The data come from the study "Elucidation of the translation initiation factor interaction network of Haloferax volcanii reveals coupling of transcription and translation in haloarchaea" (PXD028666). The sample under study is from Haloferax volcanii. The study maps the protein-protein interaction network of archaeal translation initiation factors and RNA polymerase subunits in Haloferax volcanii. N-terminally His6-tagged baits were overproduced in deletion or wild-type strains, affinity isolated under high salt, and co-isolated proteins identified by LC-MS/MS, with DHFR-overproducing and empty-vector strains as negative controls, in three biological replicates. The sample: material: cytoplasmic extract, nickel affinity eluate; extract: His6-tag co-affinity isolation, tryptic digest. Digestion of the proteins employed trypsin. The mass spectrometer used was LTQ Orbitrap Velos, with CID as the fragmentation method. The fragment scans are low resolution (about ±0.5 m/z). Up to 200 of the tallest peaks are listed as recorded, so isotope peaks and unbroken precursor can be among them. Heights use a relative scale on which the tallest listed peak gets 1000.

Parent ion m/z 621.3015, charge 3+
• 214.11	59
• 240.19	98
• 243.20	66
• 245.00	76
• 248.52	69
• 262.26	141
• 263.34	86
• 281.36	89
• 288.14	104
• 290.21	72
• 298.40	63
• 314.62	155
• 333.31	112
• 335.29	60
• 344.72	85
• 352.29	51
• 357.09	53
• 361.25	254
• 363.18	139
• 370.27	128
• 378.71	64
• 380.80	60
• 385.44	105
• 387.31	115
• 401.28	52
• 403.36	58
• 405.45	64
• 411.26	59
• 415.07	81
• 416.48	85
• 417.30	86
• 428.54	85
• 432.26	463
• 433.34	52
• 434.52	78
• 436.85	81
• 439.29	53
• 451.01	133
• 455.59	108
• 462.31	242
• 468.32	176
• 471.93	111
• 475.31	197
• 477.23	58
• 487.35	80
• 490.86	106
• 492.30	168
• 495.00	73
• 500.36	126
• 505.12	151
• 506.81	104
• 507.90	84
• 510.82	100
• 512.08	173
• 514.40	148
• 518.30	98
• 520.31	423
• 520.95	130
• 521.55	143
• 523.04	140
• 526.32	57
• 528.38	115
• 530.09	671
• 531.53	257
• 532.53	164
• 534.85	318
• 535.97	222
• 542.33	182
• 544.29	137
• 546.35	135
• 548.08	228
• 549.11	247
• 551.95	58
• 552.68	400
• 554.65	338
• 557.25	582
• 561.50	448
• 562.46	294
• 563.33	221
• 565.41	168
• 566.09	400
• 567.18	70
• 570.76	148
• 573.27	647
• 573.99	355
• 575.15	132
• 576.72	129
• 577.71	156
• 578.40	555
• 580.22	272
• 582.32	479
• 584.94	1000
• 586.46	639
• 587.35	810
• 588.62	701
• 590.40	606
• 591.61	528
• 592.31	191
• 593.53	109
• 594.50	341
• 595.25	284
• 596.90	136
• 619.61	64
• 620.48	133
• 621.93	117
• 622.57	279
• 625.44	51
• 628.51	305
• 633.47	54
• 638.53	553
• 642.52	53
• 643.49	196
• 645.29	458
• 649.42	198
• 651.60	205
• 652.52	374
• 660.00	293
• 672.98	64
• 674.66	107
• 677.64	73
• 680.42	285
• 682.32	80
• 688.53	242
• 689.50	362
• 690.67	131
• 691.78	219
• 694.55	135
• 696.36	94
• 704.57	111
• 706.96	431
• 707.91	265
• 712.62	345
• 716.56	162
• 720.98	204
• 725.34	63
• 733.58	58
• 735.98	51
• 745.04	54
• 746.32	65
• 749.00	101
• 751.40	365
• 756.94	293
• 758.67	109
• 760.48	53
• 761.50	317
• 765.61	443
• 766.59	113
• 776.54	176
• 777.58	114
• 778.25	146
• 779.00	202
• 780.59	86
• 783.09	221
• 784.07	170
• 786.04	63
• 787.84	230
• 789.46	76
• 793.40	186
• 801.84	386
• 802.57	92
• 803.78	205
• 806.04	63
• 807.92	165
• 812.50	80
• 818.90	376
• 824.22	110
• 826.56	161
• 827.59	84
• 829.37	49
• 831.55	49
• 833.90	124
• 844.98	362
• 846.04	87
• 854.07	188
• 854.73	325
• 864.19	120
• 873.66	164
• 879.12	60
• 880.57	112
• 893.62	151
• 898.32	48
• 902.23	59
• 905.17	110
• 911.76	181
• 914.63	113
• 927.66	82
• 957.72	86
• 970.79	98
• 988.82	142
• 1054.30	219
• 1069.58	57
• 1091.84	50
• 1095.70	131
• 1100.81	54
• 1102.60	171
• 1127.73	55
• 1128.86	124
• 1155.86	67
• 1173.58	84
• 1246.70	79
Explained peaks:
y2 +SR: 262.26
y3 +A: 333.31
y4 +V: 432.26
y5 +E: 561.50
y6 +Q: 689.50
y7 +A: 760.48
b6: 628.51
b8²⁺ +ED: 436.85
b10 +DD: 1102.60
b10²⁺: 551.95
b11 +A: 1173.58
b11²⁺: 587.35
b12²⁺ +Q: 651.60
b14²⁺ +EV: 765.61
b4-NH3: 411.26
y4 iso1: 433.34
y6 iso1: 690.67
Peptide: ATVRLSEDDDAQEVASR
ID confidence: 0.98
PTMs: none
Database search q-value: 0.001
From protein: Large ribosomal subunit protein uL23 (rpl23, A0A558GB47)
Location: 63-79
Species: Haloferax volcanii
Observed mass: 1860.883 Da
Stretches of unproven order: A1-S6, E7-D8, S16-R17